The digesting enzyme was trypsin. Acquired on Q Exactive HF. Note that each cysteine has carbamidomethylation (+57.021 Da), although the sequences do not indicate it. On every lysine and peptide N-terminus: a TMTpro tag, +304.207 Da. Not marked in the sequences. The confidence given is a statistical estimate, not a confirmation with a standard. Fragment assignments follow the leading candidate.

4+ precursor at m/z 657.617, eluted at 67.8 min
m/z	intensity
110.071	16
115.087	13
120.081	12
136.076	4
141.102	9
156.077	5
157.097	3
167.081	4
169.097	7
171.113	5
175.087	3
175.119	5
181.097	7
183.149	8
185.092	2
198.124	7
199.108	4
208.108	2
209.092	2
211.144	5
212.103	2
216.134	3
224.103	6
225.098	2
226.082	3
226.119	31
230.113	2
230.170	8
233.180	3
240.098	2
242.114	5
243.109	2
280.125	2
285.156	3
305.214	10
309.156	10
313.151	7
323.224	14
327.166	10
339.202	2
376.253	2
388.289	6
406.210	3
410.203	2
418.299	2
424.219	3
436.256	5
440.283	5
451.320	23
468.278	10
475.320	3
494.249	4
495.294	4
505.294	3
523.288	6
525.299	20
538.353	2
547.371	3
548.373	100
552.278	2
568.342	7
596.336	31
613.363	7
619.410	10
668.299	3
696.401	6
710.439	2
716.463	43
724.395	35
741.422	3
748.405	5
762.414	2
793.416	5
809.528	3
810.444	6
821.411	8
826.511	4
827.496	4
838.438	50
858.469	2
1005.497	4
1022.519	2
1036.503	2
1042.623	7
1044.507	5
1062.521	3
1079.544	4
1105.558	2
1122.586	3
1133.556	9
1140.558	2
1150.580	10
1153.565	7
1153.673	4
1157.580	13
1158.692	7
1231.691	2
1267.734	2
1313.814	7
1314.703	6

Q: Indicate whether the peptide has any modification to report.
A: No.

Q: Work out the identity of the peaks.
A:
y1+ 451.320
y2+ 548.373
y3+ 619.410
y4+ 716.463
y7+ 1042.623
y9+ 1267.734
b1+ 468.278
b2+ 525.299
b3+ 596.336
b4+ 724.395
b5+ 838.438
b7+ 1022.519
b8+ 1079.544
b9+ 1150.580
y5-NH3+ 827.496
b5-NH3+ 821.411
b7-NH3+ 1005.497
b8-NH3+ 1062.521
b9-NH3+ 1133.556
a1+ 440.283
a3+ 568.342
a4+ 696.401
a5+ 810.444
a9+ 1122.586
int. AP-CO 141.102
int. PS-CO 157.097
int. PS-H2O 167.081
int. AP 169.097
int. PT-CO 171.113
int. PT-H2O 181.097
int. PL-CO 183.149
int. PS 185.092
int. PQ-CO 198.124
int. PT 199.108
int. PL 211.144
int. NP 212.103
int. PSG-H2O 224.103
int. PQ 226.119
int. TQ 230.113
int. PSG 242.114
int. QN 243.109
int. QPT-H2O 309.156
int. PSGA 313.151
int. QPT 327.166
int. LPQ 339.202
int. PSGAP 410.203
int. PQPT 424.219
int. PLPQ 436.256
int. PSGAPL 523.288
int. PQPTQ 552.278
immonium Y 136.076
tag ion 305.214

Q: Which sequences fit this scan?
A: YGAQNPSGAPLPQPTQPAPK
Estimated probability: 99%

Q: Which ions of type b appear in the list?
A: b1, b2, b3, b4, b5, b7, b8 and b9.

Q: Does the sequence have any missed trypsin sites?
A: Zero.